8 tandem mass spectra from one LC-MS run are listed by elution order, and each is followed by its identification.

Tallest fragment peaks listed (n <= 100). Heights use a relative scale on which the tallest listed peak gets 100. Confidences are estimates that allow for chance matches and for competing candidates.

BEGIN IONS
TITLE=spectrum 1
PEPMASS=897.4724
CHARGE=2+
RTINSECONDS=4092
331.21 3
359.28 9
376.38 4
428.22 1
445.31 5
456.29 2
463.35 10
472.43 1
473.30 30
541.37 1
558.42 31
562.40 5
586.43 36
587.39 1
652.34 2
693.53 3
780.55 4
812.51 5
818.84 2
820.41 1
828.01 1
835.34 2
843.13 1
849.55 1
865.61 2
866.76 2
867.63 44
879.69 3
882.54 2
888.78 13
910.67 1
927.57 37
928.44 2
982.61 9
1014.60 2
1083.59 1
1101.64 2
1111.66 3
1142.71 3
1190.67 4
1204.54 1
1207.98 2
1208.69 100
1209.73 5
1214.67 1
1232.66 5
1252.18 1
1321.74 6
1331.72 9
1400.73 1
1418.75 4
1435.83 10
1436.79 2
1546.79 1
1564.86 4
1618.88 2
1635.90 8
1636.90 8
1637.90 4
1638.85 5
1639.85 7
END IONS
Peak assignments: 331.21 is a1 | 359.28 is b1 | 376.38 is y1 | 456.29 is b2-17 | 463.35 is y2 | 473.30 is b2 | 558.42 is a3 | 562.40 is y3 | 586.43 is b3 | 587.39 is b3 isotope | 693.53 is y4 | 780.55 is y5 | 812.51 is b5 | 849.55 is y6-18 | 867.63 is y6 | 888.78 is precursor-18^2 | 927.57 is b6 | 928.44 is b6 isotope | 982.61 is y7 | 1014.60 is b7 | 1083.59 is b8-18 | 1101.64 is b8 | 1111.66 is y8 | 1190.67 is y9-18 | 1208.69 is y9 | 1209.73 is y9 isotope | 1214.67 is b9-18 | 1232.66 is b9 | 1321.74 is y10 | 1331.72 is b10 | 1400.73 is b11-18 | 1435.83 is y11 | 1436.79 is y11 isotope
Leading candidate: (tmt)-ENIPEDSSMVSK(tmt)
Estimated confidence: 0.99
Formula: C70[13C]8H130N16[15N]2O27S | Monoisotopic mass: 1792.9283 Da | Explained intensity: 84% | Observed mass: 1792.930 Da

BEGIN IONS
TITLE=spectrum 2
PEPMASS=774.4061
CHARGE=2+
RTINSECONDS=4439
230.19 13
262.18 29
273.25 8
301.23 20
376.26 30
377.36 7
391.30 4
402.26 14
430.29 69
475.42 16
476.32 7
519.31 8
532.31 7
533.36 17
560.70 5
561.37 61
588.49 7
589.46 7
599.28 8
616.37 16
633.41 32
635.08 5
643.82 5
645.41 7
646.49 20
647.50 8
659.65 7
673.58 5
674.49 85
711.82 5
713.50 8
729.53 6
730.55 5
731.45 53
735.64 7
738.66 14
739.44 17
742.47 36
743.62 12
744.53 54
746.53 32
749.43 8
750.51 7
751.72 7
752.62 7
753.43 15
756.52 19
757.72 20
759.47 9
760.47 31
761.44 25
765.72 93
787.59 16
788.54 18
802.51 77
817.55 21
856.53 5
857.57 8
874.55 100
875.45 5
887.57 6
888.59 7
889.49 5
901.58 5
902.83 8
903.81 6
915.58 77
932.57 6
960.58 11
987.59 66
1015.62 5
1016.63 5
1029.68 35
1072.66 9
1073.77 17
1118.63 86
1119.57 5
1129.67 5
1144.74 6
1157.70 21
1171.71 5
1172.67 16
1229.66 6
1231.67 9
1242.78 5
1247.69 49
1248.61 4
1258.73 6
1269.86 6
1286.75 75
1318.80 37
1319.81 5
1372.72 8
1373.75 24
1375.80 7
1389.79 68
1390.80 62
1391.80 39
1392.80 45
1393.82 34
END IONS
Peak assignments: 262.18 is y2 | 273.25 is a1 | 301.23 is b1 | 391.30 is y3 | 402.26 is a2 | 430.29 is b2 | 519.31 is y4 | 533.36 is a3 | 561.37 is b3 | 616.37 is y5-17 | 633.41 is y5 | 646.49 is a4 | 674.49 is b4 | 713.50 is b5-18 | 731.45 is b5 | 746.53 is y6 | 765.72 is precursor-18^2 | 802.51 is b6 | 817.55 is y7 | 856.53 is y8-18 | 857.57 is y8-17 | 874.55 is y8 | 875.45 is y8 isotope | 887.57 is a7 | 915.58 is b7 | 987.59 is y9 | 1029.68 is b8 | 1118.63 is y10 | 1119.57 is y10 isotope | 1129.67 is a9 | 1157.70 is b9 | 1229.66 is y11-18 | 1247.69 is y11 | 1248.61 is y11 isotope | 1258.73 is a10 | 1269.86 is b10-17 | 1286.75 is b10 | 1373.75 is b11
Leading candidate: (tmt)-AEMLGAINQESR
Estimated confidence: 0.99
Formula: C61[13C]4H111N18[15N]O22S | Monoisotopic mass: 1546.7976 Da | Explained intensity: 58% | Observed mass: 1546.798 Da

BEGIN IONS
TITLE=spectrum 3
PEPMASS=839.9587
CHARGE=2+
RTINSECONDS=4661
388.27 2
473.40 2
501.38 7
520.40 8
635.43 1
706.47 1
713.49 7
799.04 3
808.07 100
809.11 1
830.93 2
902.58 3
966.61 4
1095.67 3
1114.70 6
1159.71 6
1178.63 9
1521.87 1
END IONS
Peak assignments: 388.27 is b2 | 473.40 is a3 | 501.38 is b3 | 520.40 is y3 | 635.43 is y4 | 706.47 is y5 | 713.49 is b5 | 830.93 is precursor-18^2 | 966.61 is y7 | 1159.71 is b9 | 1178.63 is y9
Leading candidate: (tmt)-GTIPDM(ox)IADSGK(tmt)
Estimated confidence: 0.99
Formula: C66[13C]8H125N15[15N]2O24S | Monoisotopic mass: 1677.9013 Da | Explained intensity: 30% | Observed mass: 1677.903 Da

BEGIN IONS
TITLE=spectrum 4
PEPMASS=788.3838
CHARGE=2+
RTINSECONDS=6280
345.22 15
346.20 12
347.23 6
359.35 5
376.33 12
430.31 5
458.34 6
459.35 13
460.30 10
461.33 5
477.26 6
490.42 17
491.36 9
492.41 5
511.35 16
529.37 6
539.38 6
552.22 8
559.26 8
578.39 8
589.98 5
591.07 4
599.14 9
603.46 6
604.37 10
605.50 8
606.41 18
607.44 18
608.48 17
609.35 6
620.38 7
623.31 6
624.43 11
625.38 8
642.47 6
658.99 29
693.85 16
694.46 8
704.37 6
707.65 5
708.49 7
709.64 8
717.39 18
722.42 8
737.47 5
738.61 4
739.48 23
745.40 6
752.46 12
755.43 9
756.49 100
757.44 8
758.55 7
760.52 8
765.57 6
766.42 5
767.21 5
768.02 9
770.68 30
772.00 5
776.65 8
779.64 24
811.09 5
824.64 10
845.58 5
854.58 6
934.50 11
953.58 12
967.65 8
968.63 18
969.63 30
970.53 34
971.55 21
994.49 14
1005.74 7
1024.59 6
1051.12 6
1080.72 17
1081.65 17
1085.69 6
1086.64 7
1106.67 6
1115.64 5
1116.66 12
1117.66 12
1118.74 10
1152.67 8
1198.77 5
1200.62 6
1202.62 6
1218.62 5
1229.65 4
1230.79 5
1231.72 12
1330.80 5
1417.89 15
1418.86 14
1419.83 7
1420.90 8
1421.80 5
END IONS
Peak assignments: 511.35 is y4 | 552.22 is b5 | 606.41 is y5-18 | 623.31 is b6 | 624.43 is y5 | 693.85 is y13^2 | 737.47 is y6 | 752.46 is b7 | 779.64 is precursor-18^2 | 824.64 is y7 | 934.50 is b9-18 | 953.58 is y8 | 1024.59 is y9 | 1081.65 is y10 | 1152.67 is y11 | 1202.62 is b11 | 1330.80 is b12
Leading candidate: (ac)-M(ox)FSAGAESLLHQAR
Estimated confidence: 0.90
Formula: C67H106N20O22S | Monoisotopic mass: 1574.7511 Da | Explained intensity: 18% | Observed mass: 1574.753 Da

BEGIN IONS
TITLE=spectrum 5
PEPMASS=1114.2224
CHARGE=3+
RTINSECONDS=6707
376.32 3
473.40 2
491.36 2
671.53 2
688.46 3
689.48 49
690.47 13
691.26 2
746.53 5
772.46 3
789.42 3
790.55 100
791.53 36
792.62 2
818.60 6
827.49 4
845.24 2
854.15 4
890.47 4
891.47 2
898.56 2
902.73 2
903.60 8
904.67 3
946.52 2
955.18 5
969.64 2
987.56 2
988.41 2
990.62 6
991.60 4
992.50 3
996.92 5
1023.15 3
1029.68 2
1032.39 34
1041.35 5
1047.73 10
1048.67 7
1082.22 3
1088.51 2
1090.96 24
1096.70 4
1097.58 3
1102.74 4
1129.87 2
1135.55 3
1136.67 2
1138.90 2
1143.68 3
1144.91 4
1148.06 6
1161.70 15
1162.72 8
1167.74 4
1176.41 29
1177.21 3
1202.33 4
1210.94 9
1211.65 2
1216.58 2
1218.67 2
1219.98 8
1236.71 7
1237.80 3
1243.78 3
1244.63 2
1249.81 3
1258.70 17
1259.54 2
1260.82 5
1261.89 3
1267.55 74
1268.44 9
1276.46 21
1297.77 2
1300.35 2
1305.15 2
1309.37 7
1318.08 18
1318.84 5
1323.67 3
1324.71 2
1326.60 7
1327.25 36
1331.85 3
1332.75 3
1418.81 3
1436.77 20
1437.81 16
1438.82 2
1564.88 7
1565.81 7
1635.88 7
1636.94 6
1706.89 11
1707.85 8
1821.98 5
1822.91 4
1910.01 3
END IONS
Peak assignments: 376.32 is y1 | 491.36 is y2 | 671.53 is y4-18 | 689.48 is y4 | 690.47 is y4 isotope | 790.55 is y5 | 791.53 is y5 isotope | 890.47 is b5 | 891.47 is b5 isotope | 903.60 is y6 | 904.67 is y6 isotope | 955.18 is b16^2 | 990.62 is y7 | 1032.39 is b18-18^2 | 1047.73 is y8 | 1090.96 is b19^2 | 1135.55 is b8 | 1136.67 is b8 isotope | 1143.68 is y9-18 | 1161.70 is y9 | 1162.72 is y9 isotope | 1176.41 is b21^2 | 1210.94 is b22-18^2 | 1218.67 is b9-18 | 1236.71 is b9 | 1237.80 is b9 isotope | 1243.78 is y10-17 | 1244.63 is y10-17 isotope | 1260.82 is y10 | 1261.89 is y10 isotope | 1267.55 is b23-18^2 | 1276.46 is b23^2 | 1318.08 is b24-18^2 or b24-17^2 | 1323.67 is b10 | 1324.71 is b10 isotope | 1331.85 is y11 | 1332.75 is y11 isotope | 1418.81 is b11-18 | 1436.77 is b11 | 1437.81 is b11 isotope | 1564.88 is b12 | 1565.81 is b12 isotope | 1635.88 is b13 | 1636.94 is b13 isotope | 1706.89 is b14 | 1707.85 is b14 isotope | 1821.98 is b15 | 1822.91 is b15 isotope
Leading candidate: (tmt)-IC(cam)EEETGSTSIQAADSTAVNGSITPTDK(tmt)
Estimated confidence: 0.99
Formula: C132[13C]8H232N34[15N]2O55S | Monoisotopic mass: 3339.6394 Da | Explained intensity: 73% | Observed mass: 3339.645 Da

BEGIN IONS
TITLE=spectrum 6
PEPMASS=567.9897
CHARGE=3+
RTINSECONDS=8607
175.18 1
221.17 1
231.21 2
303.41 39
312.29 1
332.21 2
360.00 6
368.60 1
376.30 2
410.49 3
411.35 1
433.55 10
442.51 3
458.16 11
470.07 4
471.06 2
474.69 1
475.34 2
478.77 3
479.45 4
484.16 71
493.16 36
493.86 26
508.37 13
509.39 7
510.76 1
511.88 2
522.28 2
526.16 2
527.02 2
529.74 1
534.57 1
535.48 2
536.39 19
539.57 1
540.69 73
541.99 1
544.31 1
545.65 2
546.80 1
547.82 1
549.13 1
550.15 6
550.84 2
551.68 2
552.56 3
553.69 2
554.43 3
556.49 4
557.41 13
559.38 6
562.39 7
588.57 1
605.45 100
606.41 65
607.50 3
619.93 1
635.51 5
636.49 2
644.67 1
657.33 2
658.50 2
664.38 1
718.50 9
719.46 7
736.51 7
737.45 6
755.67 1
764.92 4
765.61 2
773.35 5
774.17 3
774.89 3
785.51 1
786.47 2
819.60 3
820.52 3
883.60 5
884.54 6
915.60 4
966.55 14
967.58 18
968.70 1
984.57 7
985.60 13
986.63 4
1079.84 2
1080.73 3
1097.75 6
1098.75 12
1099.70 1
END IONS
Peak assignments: 303.41 is y5^2 | 360.00 is y6^2 | 410.49 is y7^2 | 484.16 is y8^2 | 493.16 is b6^2 | 508.37 is y4 | 522.28 is b2 | 540.69 is b7-18^2 | 605.45 is y5 | 635.51 is b3 | 636.49 is b3 isotope | 718.50 is y6 | 736.51 is b4 | 819.60 is y7 | 883.60 is b5 | 966.55 is y8 or b6-18 | 984.57 is b6 | 1097.75 is b7
Leading candidate: (tmt)-YEITFTLPPVHR
Estimated confidence: 0.99
Formula: C78[13C]4H125N18[15N]O20 | Monoisotopic mass: 1700.9453 Da | Explained intensity: 53% | Observed mass: 1700.947 Da

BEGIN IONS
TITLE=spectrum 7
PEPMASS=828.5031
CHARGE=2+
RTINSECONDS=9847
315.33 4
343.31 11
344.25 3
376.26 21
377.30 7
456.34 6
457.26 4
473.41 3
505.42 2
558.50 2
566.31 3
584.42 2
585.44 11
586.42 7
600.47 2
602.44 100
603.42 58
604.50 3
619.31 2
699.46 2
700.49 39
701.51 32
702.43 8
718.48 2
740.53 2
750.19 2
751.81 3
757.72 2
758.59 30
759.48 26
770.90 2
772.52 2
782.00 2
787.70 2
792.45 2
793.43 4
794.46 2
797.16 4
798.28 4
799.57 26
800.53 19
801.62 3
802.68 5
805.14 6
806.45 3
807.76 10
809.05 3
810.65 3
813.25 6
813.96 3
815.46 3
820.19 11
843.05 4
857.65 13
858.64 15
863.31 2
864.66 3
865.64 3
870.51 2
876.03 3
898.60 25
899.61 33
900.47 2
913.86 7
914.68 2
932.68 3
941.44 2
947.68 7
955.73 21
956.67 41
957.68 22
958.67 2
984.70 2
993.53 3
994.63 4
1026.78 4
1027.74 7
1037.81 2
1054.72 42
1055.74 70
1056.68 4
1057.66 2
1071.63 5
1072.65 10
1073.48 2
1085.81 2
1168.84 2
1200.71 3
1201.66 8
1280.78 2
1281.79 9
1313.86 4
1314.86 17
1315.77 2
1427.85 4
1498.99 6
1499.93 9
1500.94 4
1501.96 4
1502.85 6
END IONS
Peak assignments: 315.33 is a1 | 343.31 is b1 | 376.26 is y1 | 377.30 is y1 isotope | 456.34 is b2 | 505.42 is y2 | 585.44 is b3 | 602.44 is y3 | 700.49 is b4 | 701.51 is y4 | 702.43 is y4 isotope | 740.53 is y5-18 | 758.59 is y5 | 799.57 is b5 | 857.65 is y6 | 898.60 is b6 | 955.73 is b7 | 956.67 is y7 | 957.68 is y7 isotope | 1054.72 is b8 | 1071.63 is y8 | 1200.71 is y9 | 1280.78 is b10 | 1313.86 is y10
Leading candidate: (tmt)-ILEDVVGVPEK(tmt)
Estimated confidence: 0.99
Formula: C70[13C]8H132N14[15N]2O22 | Monoisotopic mass: 1654.9911 Da | Explained intensity: 49% | Observed mass: 1654.992 Da

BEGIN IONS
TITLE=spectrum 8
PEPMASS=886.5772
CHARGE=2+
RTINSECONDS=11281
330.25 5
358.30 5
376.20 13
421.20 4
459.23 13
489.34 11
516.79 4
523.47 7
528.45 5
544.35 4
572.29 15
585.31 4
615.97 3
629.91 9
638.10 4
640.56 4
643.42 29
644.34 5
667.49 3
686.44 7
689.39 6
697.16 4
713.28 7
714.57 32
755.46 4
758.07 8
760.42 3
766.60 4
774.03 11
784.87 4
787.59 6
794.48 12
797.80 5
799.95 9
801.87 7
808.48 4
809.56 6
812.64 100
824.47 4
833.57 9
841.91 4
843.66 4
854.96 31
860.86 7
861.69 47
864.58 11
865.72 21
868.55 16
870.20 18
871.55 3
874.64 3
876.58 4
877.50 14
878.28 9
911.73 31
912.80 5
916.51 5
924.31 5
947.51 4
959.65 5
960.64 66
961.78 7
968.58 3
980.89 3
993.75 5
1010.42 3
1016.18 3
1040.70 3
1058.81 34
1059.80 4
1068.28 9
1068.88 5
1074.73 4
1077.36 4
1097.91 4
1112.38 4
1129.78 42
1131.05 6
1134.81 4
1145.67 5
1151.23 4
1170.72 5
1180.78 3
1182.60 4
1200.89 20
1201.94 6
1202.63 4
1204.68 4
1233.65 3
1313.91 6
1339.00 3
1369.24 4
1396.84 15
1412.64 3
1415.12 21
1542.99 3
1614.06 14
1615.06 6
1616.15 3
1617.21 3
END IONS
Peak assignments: 330.25 is a1 | 376.20 is y1 | 459.23 is b2 | 489.34 is y2 | 544.35 is a3 | 572.29 is b3 | 643.42 is b4 | 644.34 is b4 isotope | 686.44 is a5 | 714.57 is b5 | 794.48 is y5-18 | 812.64 is y5 | 833.57 is a6 | 843.66 is b6-18 | 861.69 is b6 | 877.50 is precursor-18^2 | 911.73 is y6 | 912.80 is y6 isotope | 960.64 is b7 | 961.78 is b7 isotope | 1058.81 is y7 | 1059.80 is y7 isotope | 1129.78 is y8 | 1170.72 is b9 | 1200.89 is y9 | 1201.94 is y9 isotope | 1313.91 is y10 | 1396.84 is b11 | 1415.12 is y11
Leading candidate: (tmt)-QTLAAFVPLLLK(tmt)
Estimated confidence: 0.99
Formula: C80[13C]8H148N16[15N]2O19 | Monoisotopic mass: 1771.1377 Da | Explained intensity: 58% | Observed mass: 1771.140 Da

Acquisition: The sample material stems from Homo sapiens. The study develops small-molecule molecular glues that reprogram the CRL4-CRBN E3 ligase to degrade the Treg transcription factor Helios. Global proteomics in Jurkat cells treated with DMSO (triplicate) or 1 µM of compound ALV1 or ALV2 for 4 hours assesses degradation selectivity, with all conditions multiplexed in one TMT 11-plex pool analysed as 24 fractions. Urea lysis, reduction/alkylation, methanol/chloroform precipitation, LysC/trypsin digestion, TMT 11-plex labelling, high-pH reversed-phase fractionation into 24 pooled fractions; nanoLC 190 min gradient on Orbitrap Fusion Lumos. Conditions of this sample: run type: fraction series; strain: Jurkat; material: cells; health: T-cell acute lymphoblastic leukemia cell line; time: 4 hours; tmt channels: vehicle (DMSO) x3, ALV1 1 µM, ALV2 1 µM; fraction: 20. The protein sample was treated with trypsin for digestion. Peptides were fragmented with CID and the spectra were recorded on Orbitrap Fusion Lumos. Fragments were measured at unit resolution, so match them within 0.5 m/z.